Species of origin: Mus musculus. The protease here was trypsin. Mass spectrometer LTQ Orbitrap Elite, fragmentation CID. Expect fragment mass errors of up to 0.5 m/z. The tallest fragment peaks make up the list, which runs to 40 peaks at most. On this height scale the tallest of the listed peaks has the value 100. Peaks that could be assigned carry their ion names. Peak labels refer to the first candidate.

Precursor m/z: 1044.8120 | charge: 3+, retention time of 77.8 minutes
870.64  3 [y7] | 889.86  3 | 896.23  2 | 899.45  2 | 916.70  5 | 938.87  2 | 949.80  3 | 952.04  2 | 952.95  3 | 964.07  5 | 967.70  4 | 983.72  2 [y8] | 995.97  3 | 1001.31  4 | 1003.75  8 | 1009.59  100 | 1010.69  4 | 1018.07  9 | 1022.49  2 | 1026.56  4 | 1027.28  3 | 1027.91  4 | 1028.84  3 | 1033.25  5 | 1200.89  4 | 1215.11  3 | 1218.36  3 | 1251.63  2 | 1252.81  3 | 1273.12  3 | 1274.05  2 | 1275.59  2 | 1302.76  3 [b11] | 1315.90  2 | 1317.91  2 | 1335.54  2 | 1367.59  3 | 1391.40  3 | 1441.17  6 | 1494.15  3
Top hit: (+43.01)-LTEDEVEKLMAGQEDSNGC(+57.02)INYEAFVK
P(correct): 30%